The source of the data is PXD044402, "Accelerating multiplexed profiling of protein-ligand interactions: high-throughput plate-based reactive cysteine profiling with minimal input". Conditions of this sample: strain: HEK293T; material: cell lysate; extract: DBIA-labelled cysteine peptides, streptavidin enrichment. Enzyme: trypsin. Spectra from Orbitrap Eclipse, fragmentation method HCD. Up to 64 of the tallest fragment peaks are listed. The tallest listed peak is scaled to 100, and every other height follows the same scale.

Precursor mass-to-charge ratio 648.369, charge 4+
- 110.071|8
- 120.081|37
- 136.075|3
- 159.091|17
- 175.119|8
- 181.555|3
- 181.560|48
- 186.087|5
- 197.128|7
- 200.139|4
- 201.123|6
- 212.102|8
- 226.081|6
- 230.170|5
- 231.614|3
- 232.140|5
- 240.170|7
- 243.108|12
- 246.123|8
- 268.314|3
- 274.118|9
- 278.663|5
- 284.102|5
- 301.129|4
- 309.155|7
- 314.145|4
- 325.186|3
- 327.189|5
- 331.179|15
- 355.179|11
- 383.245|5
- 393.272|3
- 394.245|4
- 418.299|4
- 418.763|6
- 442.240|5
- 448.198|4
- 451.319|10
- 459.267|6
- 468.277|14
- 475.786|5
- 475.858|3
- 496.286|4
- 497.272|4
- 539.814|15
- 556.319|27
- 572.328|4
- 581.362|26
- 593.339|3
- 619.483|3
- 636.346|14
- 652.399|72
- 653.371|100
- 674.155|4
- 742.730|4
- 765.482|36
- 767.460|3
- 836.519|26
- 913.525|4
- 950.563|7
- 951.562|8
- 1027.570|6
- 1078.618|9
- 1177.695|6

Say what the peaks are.
| m/z | ion |
|---|---|
| 653.371 | y6 |
| 652.399 | b3 |
| 120.081 | F immonium |
| 765.482 | b4 |
| 556.319 | y5 |
| 581.362 | b2 |
| 836.519 | b5 |
| 159.091 | W immonium |
| 636.346 | y6-NH3 |
| 468.277 | b1 |
| 243.108 | internal NQ |
| 274.118 | internal SW |
| 1078.618 | b7 |
| 212.102 | internal PN |
| 246.123 | internal SW-CO |
| 175.119 | y1 |
| 951.562 | b6 isotope |
| 309.155 | internal PPN |
| 950.563 | b6 |
| 1027.570 | y9 |
| 459.267 | y4 |
| 201.123 | internal LS |
| 1177.695 | b8 |
| 232.140 | y2 |
| 327.189 | y6^2+ |
| 278.663 | y5^2+ |
| 186.087 | internal AN |
| 442.240 | y4-NH3 |
| 448.198 | internal WNF |
| 301.129 | internal WN |
| 913.525 | y8 |
| 314.145 | internal ANQ |
| 325.186 | internal PNL |
| 136.075 | Y immonium |

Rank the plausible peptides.
[+304.2071]-YLALANQVLSWNFLPPNLGR
Assignment confidence: firm

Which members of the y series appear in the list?
y1, y2, y4, y5, y6, y8 and y9.

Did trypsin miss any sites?
No site was missed.